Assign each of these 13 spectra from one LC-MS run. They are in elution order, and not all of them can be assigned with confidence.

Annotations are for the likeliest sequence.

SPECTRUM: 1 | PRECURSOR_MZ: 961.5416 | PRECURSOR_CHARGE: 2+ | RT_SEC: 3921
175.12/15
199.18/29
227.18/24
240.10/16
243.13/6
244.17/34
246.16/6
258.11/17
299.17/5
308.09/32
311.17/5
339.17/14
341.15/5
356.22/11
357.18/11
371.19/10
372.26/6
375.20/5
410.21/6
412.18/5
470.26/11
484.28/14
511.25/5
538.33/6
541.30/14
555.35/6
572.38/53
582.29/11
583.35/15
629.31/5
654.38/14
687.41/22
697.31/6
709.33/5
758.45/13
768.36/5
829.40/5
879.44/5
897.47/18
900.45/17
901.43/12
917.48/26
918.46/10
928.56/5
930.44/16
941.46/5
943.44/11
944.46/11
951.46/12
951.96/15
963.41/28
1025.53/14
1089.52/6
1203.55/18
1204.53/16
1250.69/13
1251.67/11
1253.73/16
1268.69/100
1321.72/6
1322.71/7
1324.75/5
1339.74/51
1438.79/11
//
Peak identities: y2 = 244.17, y3 = 372.26, y5 = 572.38, y6 = 687.41, y7 = 758.45, y9 = 928.56, y12 = 1268.69, y13 = 1339.74, y14 = 1438.79, b2 = 227.18, b3 = 356.22, b4 = 484.28, b5 = 583.35, b6 = 654.38, y5-NH3 = 555.35, y12-H2O = 1250.69, y12-NH3 = 1251.67, y13-H2O = 1321.72, y13-NH3 = 1322.71, a2 = 199.18, EQ-H2O internal = 240.10, IE internal = 243.13, EQ internal = 258.11, QVA internal = 299.17, EQV-H2O internal = 339.17, PNE internal = 341.15, EQV internal = 357.18, IEQ internal = 371.19, APNE internal = 412.18, IEQV internal = 470.26, PNEAV internal = 511.25, PNEAVA internal = 582.29
Possible identities: {"LIEQVAPNEAVAN[Deamidated]SLKPK": 0.99}
Modifications: deamidation on N13
Observed mass: 1921.069 Da

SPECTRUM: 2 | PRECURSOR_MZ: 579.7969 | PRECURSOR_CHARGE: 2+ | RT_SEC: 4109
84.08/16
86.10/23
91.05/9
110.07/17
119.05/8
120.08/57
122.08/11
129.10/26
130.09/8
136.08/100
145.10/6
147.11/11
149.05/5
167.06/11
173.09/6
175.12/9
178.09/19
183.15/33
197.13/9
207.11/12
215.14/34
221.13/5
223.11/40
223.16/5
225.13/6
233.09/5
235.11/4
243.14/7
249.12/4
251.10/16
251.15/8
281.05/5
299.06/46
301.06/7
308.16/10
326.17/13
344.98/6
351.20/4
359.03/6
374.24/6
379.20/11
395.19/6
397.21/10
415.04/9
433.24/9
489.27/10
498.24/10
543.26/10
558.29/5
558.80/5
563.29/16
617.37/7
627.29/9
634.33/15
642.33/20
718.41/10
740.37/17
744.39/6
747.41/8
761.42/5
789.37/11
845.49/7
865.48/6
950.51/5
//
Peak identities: no ion series assigned
Possible identities: no confident match
Observed mass: 1157.579 Da

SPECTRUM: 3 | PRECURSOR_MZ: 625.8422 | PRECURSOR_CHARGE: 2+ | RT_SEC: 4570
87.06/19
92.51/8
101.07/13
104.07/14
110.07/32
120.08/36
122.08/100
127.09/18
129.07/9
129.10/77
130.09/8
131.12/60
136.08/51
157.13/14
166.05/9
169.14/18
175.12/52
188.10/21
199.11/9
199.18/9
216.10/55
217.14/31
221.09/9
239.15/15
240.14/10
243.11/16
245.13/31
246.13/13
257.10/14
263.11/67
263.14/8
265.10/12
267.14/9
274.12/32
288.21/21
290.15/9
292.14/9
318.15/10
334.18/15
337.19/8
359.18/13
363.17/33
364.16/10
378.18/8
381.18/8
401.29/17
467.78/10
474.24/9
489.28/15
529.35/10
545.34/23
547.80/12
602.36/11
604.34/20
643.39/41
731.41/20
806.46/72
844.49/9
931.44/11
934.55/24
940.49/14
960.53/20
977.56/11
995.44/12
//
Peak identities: y1 = 175.12, y2 = 288.21, y3 = 401.29, y4 = 529.35, y5 = 643.39, y6 = 806.46, y7 = 977.56, y7(2+) = 489.28, b2 = 274.12, y7-NH3 = 960.53, a2 = 246.13, immonium N = 87.06, immonium Q = 101.07, immonium Y = 136.08
Possible identities: {"LC[Carbamidomethyl]K[Carbamyl]YNQLLR": 0.80, "[Carbamyl]-LC[Carbamidomethyl]KYNQLLR": 0.05}
From protein: Enolase (A0A4D5RG18)
Observed mass: 1249.670 Da

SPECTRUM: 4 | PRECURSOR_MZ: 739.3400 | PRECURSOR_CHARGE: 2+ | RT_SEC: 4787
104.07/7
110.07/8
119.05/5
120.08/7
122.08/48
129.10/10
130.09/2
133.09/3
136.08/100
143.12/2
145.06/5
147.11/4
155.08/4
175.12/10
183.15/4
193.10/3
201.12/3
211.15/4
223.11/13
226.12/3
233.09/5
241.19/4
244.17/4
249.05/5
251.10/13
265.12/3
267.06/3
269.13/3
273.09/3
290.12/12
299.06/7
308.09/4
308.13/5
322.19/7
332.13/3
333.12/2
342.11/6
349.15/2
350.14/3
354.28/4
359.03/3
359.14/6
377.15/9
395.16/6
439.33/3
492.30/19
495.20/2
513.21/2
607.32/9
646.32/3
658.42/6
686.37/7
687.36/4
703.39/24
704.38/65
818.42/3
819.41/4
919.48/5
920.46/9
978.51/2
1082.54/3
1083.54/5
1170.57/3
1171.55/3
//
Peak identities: y1 = 175.12, y2 = 322.19, y4 = 492.30, y5 = 607.32, y6 = 704.38, y7 = 819.41, y8 = 920.46, b2 = 145.06, b3 = 308.13, b4 = 395.16, b3-H2O = 290.12, b4-H2O = 377.15, SY-CO internal = 223.11, SY-H2O internal = 233.09, SY internal = 251.10, YT internal = 265.12, immonium F = 120.08, immonium Y = 136.08
Possible identities: {"GSYSYTDPN[Deamidated]GIFR": 0.99}
Modifications: deamidation on N9
From protein: Cuticle protein, putative (IscW_ISCW016310, B7P5Q5)
Observed mass: 1476.665 Da

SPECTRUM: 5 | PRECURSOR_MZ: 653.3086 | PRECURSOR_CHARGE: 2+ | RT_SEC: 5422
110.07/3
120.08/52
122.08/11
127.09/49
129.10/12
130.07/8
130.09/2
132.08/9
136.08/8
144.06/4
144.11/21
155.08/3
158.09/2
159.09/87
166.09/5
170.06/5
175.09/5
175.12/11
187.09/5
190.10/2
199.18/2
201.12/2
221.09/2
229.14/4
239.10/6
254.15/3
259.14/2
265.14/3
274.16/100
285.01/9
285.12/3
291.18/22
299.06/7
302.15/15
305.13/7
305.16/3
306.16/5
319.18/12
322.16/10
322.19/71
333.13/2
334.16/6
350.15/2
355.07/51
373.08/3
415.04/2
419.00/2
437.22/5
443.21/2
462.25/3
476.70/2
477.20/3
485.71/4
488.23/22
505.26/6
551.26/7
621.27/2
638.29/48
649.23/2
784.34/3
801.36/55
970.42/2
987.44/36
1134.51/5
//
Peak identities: y1 = 175.12, y2 = 322.19, y3 = 437.22, y4 = 551.26, y5 = 638.29, y6 = 801.36, y7 = 987.44, y8 = 1134.51, b2 = 319.18, b3 = 505.26, y1-NH3 = 158.09, y2-NH3 = 305.16, y5-NH3 = 621.27, y6-NH3 = 784.34, y7-NH3 = 970.42, y7-NH3(2+) = 485.71, b2-NH3 = 302.15, b3-NH3 = 488.23, a1 = 144.11, a2 = 291.18, FW-CO internal = 306.16, WY-CO internal = 322.16, FW internal = 334.16, WY internal = 350.15, immonium F = 120.08, immonium Y = 136.08, immonium W = 159.09
Possible identities: {"K[Carbamyl]FWYSNDFR": 0.85}
Modifications: carbamylation on K1
Observed mass: 1304.603 Da

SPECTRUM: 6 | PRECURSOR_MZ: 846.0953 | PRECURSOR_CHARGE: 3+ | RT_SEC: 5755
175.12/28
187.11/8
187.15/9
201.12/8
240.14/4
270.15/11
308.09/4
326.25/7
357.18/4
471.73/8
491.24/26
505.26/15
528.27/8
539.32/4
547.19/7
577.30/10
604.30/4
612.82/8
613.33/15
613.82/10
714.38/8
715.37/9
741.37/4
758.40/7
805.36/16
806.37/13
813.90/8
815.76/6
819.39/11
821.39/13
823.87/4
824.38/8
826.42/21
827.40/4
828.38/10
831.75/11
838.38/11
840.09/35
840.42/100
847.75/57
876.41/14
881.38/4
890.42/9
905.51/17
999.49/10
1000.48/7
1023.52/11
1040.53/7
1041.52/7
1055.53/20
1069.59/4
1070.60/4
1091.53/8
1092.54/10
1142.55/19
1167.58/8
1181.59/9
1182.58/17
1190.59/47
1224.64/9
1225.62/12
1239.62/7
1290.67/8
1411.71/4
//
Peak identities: no ion series assigned
Possible identities: none found
Observed mass: 2535.264 Da

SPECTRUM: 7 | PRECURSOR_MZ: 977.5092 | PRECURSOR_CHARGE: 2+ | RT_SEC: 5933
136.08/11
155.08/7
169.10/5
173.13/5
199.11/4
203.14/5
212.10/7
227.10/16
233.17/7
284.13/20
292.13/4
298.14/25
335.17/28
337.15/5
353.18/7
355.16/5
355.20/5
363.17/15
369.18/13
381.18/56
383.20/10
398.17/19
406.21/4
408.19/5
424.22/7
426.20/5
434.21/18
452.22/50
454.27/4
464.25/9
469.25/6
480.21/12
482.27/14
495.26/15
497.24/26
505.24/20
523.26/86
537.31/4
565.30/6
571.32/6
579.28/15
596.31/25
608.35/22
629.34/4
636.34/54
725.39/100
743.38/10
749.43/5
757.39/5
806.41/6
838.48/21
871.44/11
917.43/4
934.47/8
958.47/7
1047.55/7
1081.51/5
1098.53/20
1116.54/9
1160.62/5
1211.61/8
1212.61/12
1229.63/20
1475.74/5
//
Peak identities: y2 = 203.14, y6 = 571.32, y8 = 725.39, y9 = 838.48, b2 = 212.10, b4 = 398.17, b5 = 497.24, b6 = 596.31, b7 = 743.38, b8 = 871.44, b9 = 958.47, b11 = 1116.54, b12 = 1229.63, b5-NH3 = 480.21, b6-NH3 = 579.28, b11-H2O = 1098.53, b12-H2O = 1211.61, b12-NH3 = 1212.61, a5 = 469.25, PAD internal = 284.13, PEA internal = 298.14, GPEA internal = 355.16, FQS internal = 363.17, PEAA internal = 369.18, PGPE internal = 381.18, PADV internal = 383.20, PGPEA internal = 452.22, PADVV internal = 482.27, PGPEAA internal = 523.26
Possible identities: {"NPADVVFQSSALPGPEAAIA": 0.99}
Modifications: none
From protein: Cuticular protein, putative (IscW_ISCW024407, B7PPI1)
Observed mass: 1953.004 Da

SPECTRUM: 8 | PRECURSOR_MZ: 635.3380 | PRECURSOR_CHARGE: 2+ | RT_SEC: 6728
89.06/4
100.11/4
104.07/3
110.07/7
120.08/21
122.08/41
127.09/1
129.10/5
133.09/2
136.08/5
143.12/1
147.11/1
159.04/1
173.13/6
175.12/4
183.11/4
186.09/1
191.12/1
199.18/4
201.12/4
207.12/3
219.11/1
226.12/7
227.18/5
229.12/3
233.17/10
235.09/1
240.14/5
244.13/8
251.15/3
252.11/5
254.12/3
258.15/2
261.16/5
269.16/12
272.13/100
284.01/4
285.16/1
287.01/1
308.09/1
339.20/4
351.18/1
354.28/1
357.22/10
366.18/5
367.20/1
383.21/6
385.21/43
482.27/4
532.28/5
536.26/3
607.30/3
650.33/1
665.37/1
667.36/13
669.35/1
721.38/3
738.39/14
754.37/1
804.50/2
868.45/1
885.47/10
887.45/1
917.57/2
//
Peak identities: y2 = 269.16, y3 = 383.21, y4 = 482.27, y6 = 667.36, y7 = 738.39, y8 = 885.47, b1 = 159.04, b2 = 272.13, b3 = 385.21, b4 = 532.28, y2-H2O = 251.15, y3-NH3 = 366.18, y6-NH3 = 650.33, b2-H2O = 254.12, b3-H2O = 367.20, a2 = 244.13, a3 = 357.22, GQ internal = 186.09, FA-CO internal = 191.12, LL-CO internal = 199.18, FA internal = 219.11, LL internal = 227.18, LF-CO internal = 233.17, NH internal = 252.11, LF internal = 261.16, GQV internal = 285.16, VNH internal = 351.18, immonium H = 110.07, immonium F = 120.08
Possible identities: {"[Carbamyl]-DLLFAGQVNHL": 0.90}
Modifications: carbamylation on the N-terminus
Observed mass: 1268.661 Da

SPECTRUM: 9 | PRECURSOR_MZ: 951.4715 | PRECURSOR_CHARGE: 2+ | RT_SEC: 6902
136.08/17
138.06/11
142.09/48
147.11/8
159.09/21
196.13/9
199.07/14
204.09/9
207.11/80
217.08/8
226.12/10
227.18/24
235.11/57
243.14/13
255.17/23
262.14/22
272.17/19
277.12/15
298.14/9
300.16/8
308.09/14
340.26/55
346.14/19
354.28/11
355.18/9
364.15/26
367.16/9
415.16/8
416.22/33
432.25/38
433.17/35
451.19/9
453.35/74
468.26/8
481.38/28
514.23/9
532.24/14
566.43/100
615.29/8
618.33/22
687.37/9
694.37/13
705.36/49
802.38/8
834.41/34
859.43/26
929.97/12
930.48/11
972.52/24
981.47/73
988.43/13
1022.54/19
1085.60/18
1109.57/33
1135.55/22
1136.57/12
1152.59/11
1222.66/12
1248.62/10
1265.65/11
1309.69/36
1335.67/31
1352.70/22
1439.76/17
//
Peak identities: y1 = 147.11, y2 = 262.14, y4 = 432.25, y5 = 618.33, y6 = 705.36, y7 = 834.41, y8 = 981.47, y9 = 1152.59, y11 = 1352.70, b2 = 235.11, b3 = 364.15, b4 = 451.19, y9-NH3 = 1135.55, y11-NH3 = 1335.67, b3-H2O = 346.14, b4-H2O = 433.17, b5-H2O = 532.24, a2 = 207.11, ES-H2O internal = 199.07, ES internal = 217.08, FE internal = 277.12, immonium W = 159.09
Possible identities: {"SFESVSLK[Carbamyl]FESWGLDK": 0.90}
Modifications: carbamylation on K8
Observed mass: 1900.928 Da

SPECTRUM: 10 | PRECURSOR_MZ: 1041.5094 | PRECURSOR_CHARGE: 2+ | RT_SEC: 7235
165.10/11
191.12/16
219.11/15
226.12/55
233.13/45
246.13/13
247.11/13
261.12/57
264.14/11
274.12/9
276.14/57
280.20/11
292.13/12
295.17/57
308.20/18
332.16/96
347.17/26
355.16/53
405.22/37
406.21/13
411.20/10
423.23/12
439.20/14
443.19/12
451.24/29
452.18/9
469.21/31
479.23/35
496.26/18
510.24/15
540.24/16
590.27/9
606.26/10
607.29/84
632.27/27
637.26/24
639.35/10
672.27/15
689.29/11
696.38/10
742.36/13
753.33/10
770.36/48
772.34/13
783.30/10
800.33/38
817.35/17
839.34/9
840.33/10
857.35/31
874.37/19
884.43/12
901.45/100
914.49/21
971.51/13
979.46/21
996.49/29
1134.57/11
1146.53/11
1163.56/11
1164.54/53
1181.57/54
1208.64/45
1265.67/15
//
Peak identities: y2 = 295.17, y3 = 423.23, y7 = 901.45, y10 = 1208.64, y11 = 1265.67, b5 = 411.20, b6 = 540.24, b8 = 817.35, b9 = 874.37, b12 = 1181.57, y3-H2O = 405.22, y7-NH3 = 884.43, b7-NH3 = 637.26, b8-NH3 = 800.33, b9-NH3 = 857.35, b12-H2O = 1163.56, b12-NH3 = 1164.54, GAP internal = 226.12, PPI internal = 308.20, PYA internal = 332.16, AFQ internal = 347.17, PQE internal = 355.16, FQY internal = 439.20, PQEN internal = 469.21, PYAF internal = 479.23, YAFQ internal = 510.24, PYAFQ internal = 607.29, PQENY internal = 632.27, PPIPYA internal = 639.35, PQENYG internal = 689.29, PYAFQY internal = 770.36
Possible identities: {"GGAPQENYGPPIPYAFQYL": 0.90}
Modifications: none
From protein: Cuticular protein, putative (8026846, B7PA48)
Observed mass: 2081.004 Da

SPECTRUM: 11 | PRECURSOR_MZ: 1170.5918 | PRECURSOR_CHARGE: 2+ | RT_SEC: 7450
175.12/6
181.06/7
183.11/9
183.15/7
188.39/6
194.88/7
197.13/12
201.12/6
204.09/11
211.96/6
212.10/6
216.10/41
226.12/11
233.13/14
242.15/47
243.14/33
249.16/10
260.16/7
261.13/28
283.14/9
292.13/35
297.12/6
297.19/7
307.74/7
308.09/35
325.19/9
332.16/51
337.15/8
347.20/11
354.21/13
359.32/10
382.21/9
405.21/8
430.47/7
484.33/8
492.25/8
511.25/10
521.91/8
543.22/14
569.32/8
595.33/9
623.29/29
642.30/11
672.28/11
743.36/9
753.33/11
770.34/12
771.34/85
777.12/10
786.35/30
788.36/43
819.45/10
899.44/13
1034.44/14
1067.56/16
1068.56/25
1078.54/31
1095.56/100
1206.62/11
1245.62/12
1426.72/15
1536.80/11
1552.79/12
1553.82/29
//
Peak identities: y2 = 260.16, y3 = 347.20, y10 = 1245.62, y13 = 1552.79, b3 = 226.12, b4 = 283.14, b5 = 382.21, b6 = 511.25, b8 = 788.36, b11 = 1095.56, b14 = 1426.72, y2-H2O = 242.15, y2-NH3 = 243.14, b8-H2O = 770.34, b8-NH3 = 771.34, b11-NH3 = 1078.54, a5 = 354.21, a11 = 1067.56, PYA internal = 332.16, QYLS internal = 492.25, PYAYQ internal = 623.29, PYAYQY internal = 786.35
Possible identities: {"GPAGVENYPPIPYAYQYLSQL": 0.90}
Modifications: none
From protein: Cuticular protein, putative (IscW_ISCW017291, B7PA49)
Observed mass: 2339.169 Da

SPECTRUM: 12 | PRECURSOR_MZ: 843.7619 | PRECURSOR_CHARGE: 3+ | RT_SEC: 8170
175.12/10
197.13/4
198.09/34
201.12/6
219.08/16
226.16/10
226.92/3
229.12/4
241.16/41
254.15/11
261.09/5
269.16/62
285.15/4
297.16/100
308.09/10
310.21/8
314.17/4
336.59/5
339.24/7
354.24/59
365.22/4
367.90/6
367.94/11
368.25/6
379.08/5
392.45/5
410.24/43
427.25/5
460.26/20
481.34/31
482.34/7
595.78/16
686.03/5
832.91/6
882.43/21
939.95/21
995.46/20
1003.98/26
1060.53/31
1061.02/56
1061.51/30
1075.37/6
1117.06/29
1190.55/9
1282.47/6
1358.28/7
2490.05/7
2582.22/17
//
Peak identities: y1 = 175.12, y3 = 460.26, y8 = 1061.51, y9 = 1190.55, y9(2+) = 595.78, y13(2+) = 832.91, y14(2+) = 882.43, y15(2+) = 939.95, y16(2+) = 1003.98, y17(2+) = 1060.53, y18(2+) = 1117.06, b2 = 198.09, b3 = 297.16, b4 = 410.24, y16-NH3(2+) = 995.46, a3 = 269.16, PV internal = 197.13, PVL internal = 310.21, DVV internal = 314.17, y17(2+)+i = 1061.02
Possible identities: {"[Carbamyl]-GPVLIQDVVFLDEMAHFDRER": 0.85}
Modifications: carbamylation on the N-terminus
From protein: Catalase (A0A4D5RXB2)
Observed mass: 2528.264 Da

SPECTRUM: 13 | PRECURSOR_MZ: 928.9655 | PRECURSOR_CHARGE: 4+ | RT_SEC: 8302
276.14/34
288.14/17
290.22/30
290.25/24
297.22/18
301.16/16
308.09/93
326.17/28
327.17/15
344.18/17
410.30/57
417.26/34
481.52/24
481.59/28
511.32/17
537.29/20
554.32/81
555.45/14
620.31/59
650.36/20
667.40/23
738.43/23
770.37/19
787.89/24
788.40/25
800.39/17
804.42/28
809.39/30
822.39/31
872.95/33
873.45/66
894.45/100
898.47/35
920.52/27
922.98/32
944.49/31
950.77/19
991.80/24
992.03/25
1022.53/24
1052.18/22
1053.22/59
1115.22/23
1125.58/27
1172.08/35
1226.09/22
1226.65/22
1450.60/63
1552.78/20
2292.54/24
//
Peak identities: y3 = 417.26, y4 = 554.32, y5 = 667.40, y7 = 898.47, y10 = 1226.65, y13(2+) = 809.39, y15(2+) = 894.45, y20(3+) = 788.40, b2 = 276.14, b6 = 620.31, b8 = 822.39, y4-NH3 = 537.29, y13-H2O(2+) = 800.39
Possible identities: {"FQSSAVMALQEASEAYLVGLFEDTNLC[Carbamidomethyl]AIHAK[Carbamyl]R": 0.40}
Observed mass: 3711.833 Da

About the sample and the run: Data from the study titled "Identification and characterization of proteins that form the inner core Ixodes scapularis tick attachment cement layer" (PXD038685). Species in the dataset: Ixodes scapularis and Oryctolagus cuniculus. Sample conditions: extract: urea protein extract, trypsin digest. The proteins had been digested by trypsin. Instrument: Q Exactive HF.